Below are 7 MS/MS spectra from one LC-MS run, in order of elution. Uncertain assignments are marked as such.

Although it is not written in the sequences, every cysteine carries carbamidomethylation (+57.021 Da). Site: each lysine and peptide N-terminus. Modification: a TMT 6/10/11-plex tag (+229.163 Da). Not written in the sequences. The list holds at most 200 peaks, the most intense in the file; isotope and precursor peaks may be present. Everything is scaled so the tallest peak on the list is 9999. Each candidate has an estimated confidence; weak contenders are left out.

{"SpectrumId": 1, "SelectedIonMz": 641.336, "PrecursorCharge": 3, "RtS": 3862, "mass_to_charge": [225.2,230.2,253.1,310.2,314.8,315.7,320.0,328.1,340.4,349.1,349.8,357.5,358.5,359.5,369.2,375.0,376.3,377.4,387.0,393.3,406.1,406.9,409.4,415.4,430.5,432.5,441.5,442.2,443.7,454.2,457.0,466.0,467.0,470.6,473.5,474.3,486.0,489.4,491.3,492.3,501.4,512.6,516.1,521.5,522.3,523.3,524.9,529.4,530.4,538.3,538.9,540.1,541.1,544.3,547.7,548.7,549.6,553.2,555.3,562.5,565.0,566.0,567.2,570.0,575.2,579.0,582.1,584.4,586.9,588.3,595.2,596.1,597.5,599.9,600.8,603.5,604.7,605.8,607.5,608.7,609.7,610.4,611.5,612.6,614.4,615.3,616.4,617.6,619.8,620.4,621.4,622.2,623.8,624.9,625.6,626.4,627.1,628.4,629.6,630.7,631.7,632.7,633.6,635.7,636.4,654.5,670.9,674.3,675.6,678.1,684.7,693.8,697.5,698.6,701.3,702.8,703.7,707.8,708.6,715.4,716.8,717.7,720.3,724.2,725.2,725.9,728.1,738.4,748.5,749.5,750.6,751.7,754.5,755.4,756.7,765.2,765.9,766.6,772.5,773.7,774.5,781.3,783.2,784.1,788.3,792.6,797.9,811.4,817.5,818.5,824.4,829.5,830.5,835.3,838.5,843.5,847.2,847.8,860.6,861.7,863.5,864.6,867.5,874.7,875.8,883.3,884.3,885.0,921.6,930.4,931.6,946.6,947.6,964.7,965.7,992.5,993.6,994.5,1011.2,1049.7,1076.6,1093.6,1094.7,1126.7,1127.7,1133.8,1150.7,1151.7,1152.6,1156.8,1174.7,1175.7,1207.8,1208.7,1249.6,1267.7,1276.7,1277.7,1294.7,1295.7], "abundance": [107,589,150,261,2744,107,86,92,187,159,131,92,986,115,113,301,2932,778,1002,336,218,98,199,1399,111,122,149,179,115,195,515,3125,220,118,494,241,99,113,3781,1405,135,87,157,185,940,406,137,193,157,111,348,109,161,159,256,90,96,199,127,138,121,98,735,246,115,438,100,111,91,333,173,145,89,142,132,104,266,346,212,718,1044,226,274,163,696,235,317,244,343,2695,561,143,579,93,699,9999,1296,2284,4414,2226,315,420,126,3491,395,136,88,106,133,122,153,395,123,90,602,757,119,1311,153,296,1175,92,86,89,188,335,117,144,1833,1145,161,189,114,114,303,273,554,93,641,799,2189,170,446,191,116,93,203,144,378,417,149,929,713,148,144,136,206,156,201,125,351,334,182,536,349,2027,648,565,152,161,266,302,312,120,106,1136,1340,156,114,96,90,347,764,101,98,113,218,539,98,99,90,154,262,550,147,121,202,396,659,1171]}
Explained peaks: 376.3 -> y1, 491.3 -> y2, 628.4 -> y3, 314.8 -> y3++, 715.4 -> y4, 358.5 -> y4++, 772.5 -> y5, 387.0 -> y5++, 829.5 -> y6, 415.4 -> y6++, 466.0 -> y7++, 393.3 -> b1, 522.3 -> b2, 748.5 -> b4, 863.5 -> b5, 992.5 -> b6, 1093.6 -> b7, 1150.7 -> b8, 1207.8 -> b9, 1294.7 -> b10, 716.8 -> b11++, 1276.7 -> b10-H2O, 607.5 -> a3, 635.7 -> p-H2O+++, 377.4 -> y1 M+1, 492.3 -> y2 M+1, 523.3 -> b2 M+1, 749.5 -> b4 M+1
Peptide matches: {"YELIS(fo)ETGGSHDK": "75%", "YELISET(fo)GGSHDK": "10%", "other": "15%"}
The fragments leave the site open.

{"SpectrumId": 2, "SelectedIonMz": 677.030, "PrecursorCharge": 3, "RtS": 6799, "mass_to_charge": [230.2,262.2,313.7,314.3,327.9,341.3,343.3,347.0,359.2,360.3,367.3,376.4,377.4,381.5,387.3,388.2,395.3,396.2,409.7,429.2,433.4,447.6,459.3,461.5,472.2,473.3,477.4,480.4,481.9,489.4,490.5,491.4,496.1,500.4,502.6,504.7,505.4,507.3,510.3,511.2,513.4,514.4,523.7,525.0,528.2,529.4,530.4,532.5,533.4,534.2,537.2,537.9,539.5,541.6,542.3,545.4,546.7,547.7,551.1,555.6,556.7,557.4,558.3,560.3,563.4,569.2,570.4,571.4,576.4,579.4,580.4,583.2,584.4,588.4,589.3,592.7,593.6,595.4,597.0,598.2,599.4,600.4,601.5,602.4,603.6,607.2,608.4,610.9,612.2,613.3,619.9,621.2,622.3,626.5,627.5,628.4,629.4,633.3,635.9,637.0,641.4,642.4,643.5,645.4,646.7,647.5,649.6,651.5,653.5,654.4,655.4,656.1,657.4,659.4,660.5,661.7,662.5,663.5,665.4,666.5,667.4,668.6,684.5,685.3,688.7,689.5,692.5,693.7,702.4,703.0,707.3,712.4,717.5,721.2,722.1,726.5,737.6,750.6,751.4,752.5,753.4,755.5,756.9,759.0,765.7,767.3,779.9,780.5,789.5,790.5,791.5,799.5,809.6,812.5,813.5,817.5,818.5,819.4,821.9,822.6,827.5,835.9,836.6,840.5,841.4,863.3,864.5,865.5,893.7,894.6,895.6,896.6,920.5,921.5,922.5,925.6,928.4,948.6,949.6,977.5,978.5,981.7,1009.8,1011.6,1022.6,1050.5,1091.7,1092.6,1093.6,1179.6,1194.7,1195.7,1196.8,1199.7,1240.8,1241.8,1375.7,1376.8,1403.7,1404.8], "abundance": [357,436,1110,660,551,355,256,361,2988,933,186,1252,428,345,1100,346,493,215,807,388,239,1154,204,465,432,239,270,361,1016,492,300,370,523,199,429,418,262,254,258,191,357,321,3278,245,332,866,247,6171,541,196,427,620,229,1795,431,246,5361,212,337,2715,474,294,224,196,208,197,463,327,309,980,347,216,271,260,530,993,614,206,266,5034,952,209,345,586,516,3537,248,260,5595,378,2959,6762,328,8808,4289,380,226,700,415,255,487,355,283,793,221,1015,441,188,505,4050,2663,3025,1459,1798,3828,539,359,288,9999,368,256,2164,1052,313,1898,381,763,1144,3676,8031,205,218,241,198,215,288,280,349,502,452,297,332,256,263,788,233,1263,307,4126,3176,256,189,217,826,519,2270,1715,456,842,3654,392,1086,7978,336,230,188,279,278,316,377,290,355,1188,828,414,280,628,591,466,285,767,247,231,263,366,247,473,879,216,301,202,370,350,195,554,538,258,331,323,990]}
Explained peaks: no ion series assigned
Peptide matches: no peptide assigned

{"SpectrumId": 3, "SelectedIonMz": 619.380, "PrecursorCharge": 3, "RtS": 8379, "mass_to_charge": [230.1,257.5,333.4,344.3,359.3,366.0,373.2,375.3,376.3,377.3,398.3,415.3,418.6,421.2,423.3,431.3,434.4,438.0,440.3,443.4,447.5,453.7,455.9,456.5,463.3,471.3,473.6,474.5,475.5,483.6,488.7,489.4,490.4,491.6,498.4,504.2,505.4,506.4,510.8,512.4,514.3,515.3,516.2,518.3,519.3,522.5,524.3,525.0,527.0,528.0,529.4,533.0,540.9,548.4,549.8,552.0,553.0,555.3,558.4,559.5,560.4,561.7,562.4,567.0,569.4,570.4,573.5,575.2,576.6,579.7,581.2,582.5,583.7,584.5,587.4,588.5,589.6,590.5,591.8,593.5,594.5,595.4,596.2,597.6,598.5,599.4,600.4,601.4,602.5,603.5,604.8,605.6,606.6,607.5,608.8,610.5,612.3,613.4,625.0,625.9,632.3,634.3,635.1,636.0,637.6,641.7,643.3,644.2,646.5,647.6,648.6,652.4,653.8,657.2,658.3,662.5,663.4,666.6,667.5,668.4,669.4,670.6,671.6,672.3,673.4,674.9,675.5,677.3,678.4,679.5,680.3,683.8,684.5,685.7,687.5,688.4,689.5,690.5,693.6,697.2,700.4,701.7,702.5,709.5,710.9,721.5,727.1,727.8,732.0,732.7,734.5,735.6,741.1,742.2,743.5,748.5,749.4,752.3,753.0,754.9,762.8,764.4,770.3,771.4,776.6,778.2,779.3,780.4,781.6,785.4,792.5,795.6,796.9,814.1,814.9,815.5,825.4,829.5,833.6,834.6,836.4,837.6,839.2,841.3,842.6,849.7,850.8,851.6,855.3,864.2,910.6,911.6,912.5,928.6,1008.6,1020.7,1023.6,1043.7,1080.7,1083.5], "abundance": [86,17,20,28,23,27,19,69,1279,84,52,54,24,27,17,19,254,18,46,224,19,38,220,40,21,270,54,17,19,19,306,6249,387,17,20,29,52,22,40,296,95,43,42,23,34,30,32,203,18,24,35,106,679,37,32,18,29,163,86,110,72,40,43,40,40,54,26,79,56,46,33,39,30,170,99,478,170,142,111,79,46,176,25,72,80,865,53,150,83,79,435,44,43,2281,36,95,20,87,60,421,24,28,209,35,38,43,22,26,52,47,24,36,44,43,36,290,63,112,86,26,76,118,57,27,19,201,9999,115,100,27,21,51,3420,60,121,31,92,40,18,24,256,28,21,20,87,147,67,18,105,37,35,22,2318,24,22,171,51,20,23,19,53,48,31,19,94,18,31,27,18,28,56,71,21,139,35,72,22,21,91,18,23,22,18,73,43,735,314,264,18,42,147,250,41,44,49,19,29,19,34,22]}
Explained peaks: 376.3 -> y1, 489.4 -> y2, 588.5 -> y3, 471.3 -> b3, 455.9 -> b7++, 512.4 -> b8++, 540.9 -> b9++, 635.1 -> b11++, 684.5 -> b12++, 741.1 -> b13++, 625.9 -> b11-H2O++, 675.5 -> b12-H2O++, 443.4 -> a3, 377.3 -> y1 M+1, 490.4 -> y2 M+1, 589.6 -> y3 M+1
Peptide matches: {"AAVPVQDLGSTVIK": "90%"}
Theoretical neutral mass: 1855.1184 Da | Matched intensity: 64% | Cleavage: one end was not made by the enzyme

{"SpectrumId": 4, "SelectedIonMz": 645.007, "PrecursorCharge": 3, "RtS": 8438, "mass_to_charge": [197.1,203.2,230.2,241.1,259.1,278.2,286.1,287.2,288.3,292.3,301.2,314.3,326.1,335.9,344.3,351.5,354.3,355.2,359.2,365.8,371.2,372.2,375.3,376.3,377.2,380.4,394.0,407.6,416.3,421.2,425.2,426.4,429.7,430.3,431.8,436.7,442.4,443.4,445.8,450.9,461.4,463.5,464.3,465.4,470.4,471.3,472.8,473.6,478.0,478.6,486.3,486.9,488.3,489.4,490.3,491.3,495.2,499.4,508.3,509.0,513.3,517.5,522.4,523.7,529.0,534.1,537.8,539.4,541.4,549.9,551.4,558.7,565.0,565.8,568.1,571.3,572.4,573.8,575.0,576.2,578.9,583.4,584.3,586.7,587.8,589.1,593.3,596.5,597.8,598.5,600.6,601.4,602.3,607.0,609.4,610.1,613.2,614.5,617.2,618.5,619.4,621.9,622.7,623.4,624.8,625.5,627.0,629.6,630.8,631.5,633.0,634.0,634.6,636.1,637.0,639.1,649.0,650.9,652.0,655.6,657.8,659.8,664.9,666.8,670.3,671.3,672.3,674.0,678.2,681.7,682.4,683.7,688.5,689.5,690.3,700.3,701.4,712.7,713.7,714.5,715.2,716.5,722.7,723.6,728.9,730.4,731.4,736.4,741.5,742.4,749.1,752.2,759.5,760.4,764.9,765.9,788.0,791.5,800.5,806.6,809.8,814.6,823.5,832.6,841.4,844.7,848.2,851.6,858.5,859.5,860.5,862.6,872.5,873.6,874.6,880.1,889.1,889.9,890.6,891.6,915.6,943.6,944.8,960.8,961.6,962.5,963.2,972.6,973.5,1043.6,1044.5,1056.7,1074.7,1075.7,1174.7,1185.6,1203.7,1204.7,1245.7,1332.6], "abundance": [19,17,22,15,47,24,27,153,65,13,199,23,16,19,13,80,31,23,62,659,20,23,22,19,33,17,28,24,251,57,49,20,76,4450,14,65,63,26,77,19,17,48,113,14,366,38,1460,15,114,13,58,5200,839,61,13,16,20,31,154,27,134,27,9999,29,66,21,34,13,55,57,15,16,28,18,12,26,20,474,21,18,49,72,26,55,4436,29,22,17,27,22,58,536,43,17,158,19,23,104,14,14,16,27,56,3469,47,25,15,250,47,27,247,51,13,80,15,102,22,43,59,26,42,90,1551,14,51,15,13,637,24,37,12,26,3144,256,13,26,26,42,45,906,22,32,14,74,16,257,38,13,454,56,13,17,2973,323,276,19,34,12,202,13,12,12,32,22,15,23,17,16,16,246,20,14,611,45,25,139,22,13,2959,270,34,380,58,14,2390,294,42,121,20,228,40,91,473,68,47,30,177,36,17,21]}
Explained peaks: 488.3 -> y4, 688.5 -> y6, 759.5 -> y7, 890.6 -> y8, 961.6 -> y9, 1074.7 -> y10, 601.4 -> b3, 730.4 -> b4, 365.8 -> b4++, 859.5 -> b5, 430.3 -> b5++, 486.9 -> b6++, 1043.6 -> b7, 522.4 -> b7++, 587.8 -> b8++, 623.4 -> b9++, 674.0 -> b10++, 470.4 -> y4-H2O, 741.5 -> y7-H2O, 872.5 -> y8-H2O, 943.6 -> y9-H2O, 664.9 -> b10-H2O++, 714.5 -> b11-H2O++, 471.3 -> y4-H2O M+1, 489.4 -> y4 M+1, 602.3 -> b3 M+1, 689.5 -> y6 M+1, 731.4 -> b4 M+1, 742.4 -> y7-H2O M+1, 760.4 -> y7 M+1, 860.5 -> b5 M+1, 873.6 -> y8-H2O M+1, 891.6 -> y8 M+1, 944.8 -> y9-H2O M+1, 962.5 -> y9 M+1, 1044.5 -> b7 M+1, 1075.7 -> y10 M+1
Peptide matches: {"FSHEEIAMATVT(fo)ALR": "80%", "FSHEEIAMAT(fo)VTALR": "5%", "other": "15%"}
The fragments leave the site open.

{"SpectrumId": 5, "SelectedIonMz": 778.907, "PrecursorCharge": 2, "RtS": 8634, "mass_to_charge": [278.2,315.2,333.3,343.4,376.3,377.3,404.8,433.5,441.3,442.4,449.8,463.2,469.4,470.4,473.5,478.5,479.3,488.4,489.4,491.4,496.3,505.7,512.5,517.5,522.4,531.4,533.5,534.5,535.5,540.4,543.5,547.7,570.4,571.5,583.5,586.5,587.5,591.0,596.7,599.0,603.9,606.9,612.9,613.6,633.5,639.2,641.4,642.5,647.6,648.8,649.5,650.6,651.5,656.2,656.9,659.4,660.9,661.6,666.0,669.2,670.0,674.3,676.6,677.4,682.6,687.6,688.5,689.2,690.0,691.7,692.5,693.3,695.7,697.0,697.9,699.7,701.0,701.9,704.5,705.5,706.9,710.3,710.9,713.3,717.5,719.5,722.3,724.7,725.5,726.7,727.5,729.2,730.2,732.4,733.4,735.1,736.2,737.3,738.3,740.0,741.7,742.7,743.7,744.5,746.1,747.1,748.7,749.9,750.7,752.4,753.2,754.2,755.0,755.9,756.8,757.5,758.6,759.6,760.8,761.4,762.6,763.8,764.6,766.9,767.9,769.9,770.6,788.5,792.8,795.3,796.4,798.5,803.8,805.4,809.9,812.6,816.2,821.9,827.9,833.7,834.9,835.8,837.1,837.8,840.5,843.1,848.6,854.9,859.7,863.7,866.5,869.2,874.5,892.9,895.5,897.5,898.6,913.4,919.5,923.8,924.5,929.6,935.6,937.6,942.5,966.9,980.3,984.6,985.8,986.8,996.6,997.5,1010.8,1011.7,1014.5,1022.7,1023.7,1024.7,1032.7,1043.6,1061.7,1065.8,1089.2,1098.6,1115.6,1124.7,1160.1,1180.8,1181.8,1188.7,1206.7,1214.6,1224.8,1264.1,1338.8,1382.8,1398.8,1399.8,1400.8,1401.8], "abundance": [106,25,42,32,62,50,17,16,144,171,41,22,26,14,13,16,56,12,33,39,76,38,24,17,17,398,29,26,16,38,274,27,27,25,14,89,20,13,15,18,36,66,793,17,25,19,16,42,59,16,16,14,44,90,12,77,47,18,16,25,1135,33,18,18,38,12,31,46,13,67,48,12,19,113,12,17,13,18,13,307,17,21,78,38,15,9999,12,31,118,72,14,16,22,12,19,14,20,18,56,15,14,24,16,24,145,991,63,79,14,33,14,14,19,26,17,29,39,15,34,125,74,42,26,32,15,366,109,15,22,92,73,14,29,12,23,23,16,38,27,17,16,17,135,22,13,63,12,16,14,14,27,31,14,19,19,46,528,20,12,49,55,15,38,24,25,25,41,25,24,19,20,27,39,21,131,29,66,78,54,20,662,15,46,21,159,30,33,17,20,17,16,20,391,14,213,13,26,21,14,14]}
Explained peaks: 543.5 -> b3, 898.6 -> b6, 1061.7 -> b7, 1224.8 -> b8, 1338.8 -> b9, 670.0 -> b9++, 769.9 -> p-H2O++
Peptide matches: {"IVTPEEYYNVT": "90%"}
Theoretical neutral mass: 1555.7973 Da | Matched intensity: 16% | Cleavage: one end was not made by the enzyme

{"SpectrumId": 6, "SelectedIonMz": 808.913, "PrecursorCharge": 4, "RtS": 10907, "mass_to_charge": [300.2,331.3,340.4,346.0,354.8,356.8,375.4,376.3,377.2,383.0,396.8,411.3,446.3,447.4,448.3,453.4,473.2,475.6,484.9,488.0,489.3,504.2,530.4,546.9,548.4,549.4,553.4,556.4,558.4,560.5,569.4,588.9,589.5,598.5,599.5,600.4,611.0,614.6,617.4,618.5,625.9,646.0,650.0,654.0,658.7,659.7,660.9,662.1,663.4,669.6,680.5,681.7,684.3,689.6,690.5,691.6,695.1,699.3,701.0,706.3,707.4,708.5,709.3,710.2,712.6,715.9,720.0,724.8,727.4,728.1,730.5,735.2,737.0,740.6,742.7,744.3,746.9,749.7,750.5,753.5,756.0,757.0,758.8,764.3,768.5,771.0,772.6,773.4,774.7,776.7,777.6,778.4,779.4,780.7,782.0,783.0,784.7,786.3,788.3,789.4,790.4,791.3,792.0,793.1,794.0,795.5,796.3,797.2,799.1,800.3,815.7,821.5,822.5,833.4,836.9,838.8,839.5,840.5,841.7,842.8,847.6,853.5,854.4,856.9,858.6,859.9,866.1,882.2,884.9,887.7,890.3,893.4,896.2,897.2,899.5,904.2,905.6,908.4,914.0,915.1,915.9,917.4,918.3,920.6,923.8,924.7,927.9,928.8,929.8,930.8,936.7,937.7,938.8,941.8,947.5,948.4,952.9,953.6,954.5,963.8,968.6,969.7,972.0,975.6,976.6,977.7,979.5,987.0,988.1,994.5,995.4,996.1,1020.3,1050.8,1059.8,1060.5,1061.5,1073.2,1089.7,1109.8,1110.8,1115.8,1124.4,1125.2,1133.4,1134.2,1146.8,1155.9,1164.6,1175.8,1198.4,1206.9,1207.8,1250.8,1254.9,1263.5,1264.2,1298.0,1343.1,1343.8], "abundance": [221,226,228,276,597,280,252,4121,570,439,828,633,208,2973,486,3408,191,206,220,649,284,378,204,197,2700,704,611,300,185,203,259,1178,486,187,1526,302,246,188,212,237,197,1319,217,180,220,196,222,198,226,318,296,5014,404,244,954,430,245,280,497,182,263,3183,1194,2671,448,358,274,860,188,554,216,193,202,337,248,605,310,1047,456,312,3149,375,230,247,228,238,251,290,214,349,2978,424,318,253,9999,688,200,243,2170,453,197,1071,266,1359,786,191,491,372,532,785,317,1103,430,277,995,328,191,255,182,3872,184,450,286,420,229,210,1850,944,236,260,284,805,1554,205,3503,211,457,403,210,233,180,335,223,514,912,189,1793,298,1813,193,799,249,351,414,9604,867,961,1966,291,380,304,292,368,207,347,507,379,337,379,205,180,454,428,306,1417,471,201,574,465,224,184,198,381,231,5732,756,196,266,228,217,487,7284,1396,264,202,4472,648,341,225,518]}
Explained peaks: 376.3 -> y1, 447.4 -> y2, 548.4 -> y3, 708.5 -> y4, 821.5 -> y5, 968.6 -> y6, 396.8 -> b6++, 905.6 -> b7, 453.4 -> b7++, 923.8 -> b17++, 1059.8 -> b20++, 1133.4 -> b21++, 1206.9 -> b22++, 1263.5 -> b23++, 690.5 -> y4-H2O, 377.2 -> y1 M+1, 448.3 -> y2 M+1, 549.4 -> y3 M+1, 691.6 -> y4-H2O M+1, 709.3 -> y4 M+1, 822.5 -> y5 M+1
Peptide matches: {"HTGPGILSMAN(-nh3)AGPNTNGSQFFICTAK": "45%", "other": "55%"}

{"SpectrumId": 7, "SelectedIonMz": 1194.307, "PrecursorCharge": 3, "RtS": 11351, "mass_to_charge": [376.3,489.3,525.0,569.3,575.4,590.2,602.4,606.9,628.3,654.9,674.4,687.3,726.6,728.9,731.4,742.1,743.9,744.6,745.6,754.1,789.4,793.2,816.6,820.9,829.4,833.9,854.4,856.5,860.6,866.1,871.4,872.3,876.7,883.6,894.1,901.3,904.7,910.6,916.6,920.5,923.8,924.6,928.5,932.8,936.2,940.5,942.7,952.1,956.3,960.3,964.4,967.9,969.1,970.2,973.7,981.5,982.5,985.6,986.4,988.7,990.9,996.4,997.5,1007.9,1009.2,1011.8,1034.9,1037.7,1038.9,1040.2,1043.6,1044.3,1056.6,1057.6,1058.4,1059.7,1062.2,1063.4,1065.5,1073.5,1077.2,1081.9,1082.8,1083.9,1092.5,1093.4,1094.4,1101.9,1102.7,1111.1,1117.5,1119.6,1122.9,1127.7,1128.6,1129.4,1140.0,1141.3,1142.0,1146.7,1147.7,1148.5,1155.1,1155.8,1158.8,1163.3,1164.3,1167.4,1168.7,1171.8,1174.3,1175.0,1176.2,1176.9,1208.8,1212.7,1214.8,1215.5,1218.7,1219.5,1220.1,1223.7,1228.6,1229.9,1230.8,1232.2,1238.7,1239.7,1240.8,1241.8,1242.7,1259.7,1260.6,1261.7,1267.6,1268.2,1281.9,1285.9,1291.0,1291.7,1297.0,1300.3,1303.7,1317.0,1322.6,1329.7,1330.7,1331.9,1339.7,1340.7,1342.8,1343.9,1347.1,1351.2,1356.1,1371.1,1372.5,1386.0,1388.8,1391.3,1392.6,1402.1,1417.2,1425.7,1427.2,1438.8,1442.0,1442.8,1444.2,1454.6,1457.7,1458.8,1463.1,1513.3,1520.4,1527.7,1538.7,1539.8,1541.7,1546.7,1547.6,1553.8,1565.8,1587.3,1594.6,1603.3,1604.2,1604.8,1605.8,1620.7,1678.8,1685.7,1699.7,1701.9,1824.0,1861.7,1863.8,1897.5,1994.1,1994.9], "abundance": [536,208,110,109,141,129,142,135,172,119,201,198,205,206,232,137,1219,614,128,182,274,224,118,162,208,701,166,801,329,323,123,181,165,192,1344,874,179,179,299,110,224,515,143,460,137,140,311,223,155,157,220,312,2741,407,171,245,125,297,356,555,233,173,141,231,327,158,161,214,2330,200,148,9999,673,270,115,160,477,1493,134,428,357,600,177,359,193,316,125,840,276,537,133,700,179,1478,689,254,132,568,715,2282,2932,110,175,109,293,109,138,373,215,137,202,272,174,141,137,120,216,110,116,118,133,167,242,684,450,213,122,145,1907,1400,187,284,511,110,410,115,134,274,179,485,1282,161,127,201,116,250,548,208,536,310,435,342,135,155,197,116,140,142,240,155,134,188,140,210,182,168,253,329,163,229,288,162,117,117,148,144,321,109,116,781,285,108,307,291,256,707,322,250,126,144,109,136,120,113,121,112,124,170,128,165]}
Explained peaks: 1101.9 -> y7, 1229.9 -> y8, 1063.4 -> b16++, 1297.0 -> b20++, 1546.7 -> b24++, 1102.7 -> y7 M+1
Peptide matches: {"TLMVDPSQEVQENYNFLLQLQEELLK selected as M+1": "80%", "other": "20%"}

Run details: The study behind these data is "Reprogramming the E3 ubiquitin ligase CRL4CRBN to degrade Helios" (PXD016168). Sample organism: Homo sapiens. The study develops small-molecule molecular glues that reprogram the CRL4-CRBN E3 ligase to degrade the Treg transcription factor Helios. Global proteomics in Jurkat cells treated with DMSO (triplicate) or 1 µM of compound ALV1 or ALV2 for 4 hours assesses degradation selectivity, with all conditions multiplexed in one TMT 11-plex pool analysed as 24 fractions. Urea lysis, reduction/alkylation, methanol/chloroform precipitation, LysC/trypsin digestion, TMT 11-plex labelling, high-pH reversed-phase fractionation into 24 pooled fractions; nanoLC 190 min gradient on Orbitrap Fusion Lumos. Conditions of this sample: run type: fraction series; strain: Jurkat; material: cells; health: T-cell acute lymphoblastic leukemia cell line; time: 4 hours; tmt channels: vehicle (DMSO) x3, ALV1 1 µM, ALV2 1 µM; fraction: 21. Digestion enzyme: trypsin. Fragmentation was carried out by CID, with Orbitrap Fusion Lumos as the instrument. The fragment scans are low resolution (about ±0.5 m/z).